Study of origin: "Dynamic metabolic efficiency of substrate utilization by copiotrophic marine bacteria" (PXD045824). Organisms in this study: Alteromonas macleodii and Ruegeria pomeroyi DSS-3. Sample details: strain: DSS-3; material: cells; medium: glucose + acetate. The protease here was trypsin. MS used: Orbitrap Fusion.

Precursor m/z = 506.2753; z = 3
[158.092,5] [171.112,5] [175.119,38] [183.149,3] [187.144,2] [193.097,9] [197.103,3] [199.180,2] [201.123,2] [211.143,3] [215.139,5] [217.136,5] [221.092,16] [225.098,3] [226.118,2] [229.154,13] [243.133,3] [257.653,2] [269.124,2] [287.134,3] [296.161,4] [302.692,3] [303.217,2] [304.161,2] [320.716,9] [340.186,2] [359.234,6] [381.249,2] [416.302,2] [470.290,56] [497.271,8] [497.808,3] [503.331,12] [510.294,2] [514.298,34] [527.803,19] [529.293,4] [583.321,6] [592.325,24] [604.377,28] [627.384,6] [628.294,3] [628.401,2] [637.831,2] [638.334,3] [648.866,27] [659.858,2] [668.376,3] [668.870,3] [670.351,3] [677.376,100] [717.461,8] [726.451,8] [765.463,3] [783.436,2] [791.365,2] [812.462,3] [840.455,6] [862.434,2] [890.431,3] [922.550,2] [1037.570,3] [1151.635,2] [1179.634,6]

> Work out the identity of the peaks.
y1 +R 175.119
y2 +E 304.161
y4 +PL 514.298
y4++ 257.653
y5 +I 627.384
y6 +V 726.451
y8++ +GR 470.290
y9++ +D 527.803
y10++ +E 592.325
y11++ +L 648.866
y12++ +G 677.376
b2 +YG 221.092
b7 791.365
b8 +V 890.431
y1-NH3 158.092
y2-NH3 287.134
y4-NH3 497.271
y8-NH3 922.550
y9-NH3 1037.570
y10-H2O++ 583.321
y12-H2O++ 668.376
y12-NH3++ 668.870
a2 193.097
int(GL) 171.112
int(IP-CO) 183.149
int(IP) 211.143
int(LE-CO) 215.139
int(LE) 243.133
int(PLE) 340.186

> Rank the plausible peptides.
YGLEDGRVIPLER, 99%

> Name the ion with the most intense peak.
m/z 677.376, ion y12++, the last 12 residues (GLEDGRVIPLER), charge 2+.

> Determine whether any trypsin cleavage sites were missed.
Yes: after R7 (1 in all).

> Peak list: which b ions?
b2, b7 and b8.

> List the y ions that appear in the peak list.
y1, y2, y4, y5, y6, y8, y9, y10, y11 and y12.